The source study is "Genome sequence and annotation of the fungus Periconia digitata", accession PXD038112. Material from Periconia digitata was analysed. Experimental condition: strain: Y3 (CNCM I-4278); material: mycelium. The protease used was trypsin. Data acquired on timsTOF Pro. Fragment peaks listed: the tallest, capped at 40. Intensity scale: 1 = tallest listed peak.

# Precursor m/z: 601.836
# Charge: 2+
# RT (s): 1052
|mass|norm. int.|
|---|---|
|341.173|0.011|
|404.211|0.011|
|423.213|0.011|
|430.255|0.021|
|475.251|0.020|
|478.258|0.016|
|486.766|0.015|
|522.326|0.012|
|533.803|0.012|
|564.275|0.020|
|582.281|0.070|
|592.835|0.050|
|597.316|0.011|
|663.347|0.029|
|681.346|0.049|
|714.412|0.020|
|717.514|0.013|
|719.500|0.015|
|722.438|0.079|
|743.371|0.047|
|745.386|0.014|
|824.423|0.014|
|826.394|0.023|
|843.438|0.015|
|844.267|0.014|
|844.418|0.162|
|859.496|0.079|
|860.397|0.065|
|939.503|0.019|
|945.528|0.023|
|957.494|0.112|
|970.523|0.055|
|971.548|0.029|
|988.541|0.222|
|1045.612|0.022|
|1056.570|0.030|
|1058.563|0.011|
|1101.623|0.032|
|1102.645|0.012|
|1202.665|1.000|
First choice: TLEHTVYLVK
Confidence: very high
Formula: C56H91N13O16; Calculated monoisotopic mass: 1201.6707 Da; Bonds covered: 9 of 9; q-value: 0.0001; Protein match: Coatomer subunit alpha (PDIGIT_LOCUS8396, A0A9W4XRX3); Protein positions: 576-585; Taxon: Periconia digitata; Measured neutral mass: 1201.657 Da; Order not fixed by the main ion series: none
Peak annotations: 341.173 (b6^2+) | 430.255 (y7^2+) | 522.326 (y4) | 564.275 (b5-H2O) | 582.281 (b5) | 592.835 (precursor-H2O^2+) | 663.347 (b6-H2O) | 681.346 (b6) | 722.438 (y6) | 826.394 (b7-H2O) | 844.418 (b7) | 859.496 (y7) | 939.503 (b8-H2O) | 957.494 (b8) | 970.523 (y8-H2O) | 988.541 (y8) | 1056.570 (b9) | 1101.623 (y9) | 1202.665 (precursor)